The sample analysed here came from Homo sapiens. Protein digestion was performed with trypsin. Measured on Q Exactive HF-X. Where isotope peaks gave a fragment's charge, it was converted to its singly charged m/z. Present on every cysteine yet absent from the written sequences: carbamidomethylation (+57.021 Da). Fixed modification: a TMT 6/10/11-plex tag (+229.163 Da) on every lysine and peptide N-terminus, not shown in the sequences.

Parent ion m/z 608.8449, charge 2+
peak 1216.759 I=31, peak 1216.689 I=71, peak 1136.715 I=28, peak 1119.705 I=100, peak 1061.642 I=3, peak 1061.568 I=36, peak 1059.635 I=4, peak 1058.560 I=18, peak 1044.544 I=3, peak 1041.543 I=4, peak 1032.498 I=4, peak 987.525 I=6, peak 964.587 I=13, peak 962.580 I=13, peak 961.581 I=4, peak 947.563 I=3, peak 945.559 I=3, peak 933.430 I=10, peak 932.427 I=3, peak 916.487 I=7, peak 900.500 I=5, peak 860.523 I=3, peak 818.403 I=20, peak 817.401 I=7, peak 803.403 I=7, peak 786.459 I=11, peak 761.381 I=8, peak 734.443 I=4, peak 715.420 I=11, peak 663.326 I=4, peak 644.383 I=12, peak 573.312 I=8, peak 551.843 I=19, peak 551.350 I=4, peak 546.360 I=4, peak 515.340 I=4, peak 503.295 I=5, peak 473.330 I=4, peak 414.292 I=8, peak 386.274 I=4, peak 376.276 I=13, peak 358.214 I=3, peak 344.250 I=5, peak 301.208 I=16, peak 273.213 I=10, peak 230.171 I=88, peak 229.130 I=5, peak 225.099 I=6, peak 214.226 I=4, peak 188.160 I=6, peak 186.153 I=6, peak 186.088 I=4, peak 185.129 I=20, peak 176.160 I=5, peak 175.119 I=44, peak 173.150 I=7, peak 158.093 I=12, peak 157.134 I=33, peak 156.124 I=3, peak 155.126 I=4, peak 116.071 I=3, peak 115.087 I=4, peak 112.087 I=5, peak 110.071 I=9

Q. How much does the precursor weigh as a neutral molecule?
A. Multiplying (m/z − 1.00728) by 2 gives a neutral mass of 1215.675 Da.

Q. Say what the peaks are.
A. immonium R-NH3 (112.087); y1-NH3 (158.093); y1 (175.119); y2-NH3 (229.130); tag ion (230.171); a1 (273.213); b1 (301.208); b2 (414.292); b3 (515.340); y6 (573.312); b4 (644.383); b5 (715.420); b6 (786.459); y8 (803.403); b7 (900.500); y9 (916.487); precursor (1216.689)

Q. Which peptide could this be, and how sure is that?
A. {"AITEAANAAR": "firm, 99%"}

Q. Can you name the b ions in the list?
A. b1, b2, b3, b4, b5, b6 and b7.

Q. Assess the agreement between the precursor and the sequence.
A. By calculation the m/z is 608.8460, which means an error of -1.8 ppm.